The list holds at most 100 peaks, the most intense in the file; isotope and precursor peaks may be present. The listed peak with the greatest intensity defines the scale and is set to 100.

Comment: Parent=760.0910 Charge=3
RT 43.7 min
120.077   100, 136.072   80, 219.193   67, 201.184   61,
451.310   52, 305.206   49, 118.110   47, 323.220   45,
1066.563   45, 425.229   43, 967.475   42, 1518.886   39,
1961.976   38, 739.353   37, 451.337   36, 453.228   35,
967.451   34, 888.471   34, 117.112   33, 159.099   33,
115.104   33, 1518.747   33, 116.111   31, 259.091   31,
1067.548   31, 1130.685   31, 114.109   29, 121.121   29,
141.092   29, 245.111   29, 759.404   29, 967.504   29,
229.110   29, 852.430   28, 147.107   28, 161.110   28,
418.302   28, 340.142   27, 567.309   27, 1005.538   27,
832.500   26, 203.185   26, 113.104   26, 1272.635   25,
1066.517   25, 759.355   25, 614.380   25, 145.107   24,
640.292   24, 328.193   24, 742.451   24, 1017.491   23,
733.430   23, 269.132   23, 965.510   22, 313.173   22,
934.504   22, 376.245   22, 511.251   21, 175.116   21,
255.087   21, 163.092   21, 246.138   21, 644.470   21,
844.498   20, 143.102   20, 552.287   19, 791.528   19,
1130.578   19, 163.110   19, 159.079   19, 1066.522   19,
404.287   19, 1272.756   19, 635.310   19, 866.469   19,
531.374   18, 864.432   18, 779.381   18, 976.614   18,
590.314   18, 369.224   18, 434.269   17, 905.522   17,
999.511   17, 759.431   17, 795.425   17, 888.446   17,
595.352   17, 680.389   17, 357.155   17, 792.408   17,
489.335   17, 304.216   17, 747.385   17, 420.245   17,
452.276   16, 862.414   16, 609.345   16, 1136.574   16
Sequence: (+304.21)-LILFGGATAIEGGSSSAPGIR [strong, 90%]
Mods: an iTRAQ 8-plex tag on the N-terminus | Formula: C94[13C]7H168N27[15N]O31 | Monoisotopic mass: 2277.2636 Da | Error: -5.4 ppm | Intensity explained: 17%
Annotated peaks:
  118.110 reporter
  117.112 reporter
  115.104 reporter
  116.111 reporter
  1130.685 b9-H2O
  114.109 reporter
  121.121 reporter
  418.302 b1
  113.104 reporter
  328.193 y3-NH3
  1017.491 y11
  175.116 y1
  644.470 b3
  791.528 b4
  1130.578 y12
  531.374 b2
  976.614 b7
  888.446 y10

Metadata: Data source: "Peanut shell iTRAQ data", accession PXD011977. Sample source (organism): Arachis hypogaea. Recorded for this sample: run type: fraction series; material: shell; extract: high-pH reversed-phase peptide fraction; itraq channels: mixed treatment conditions. Proteins were digested with trypsin. The instrument used was TripleTOF 5600.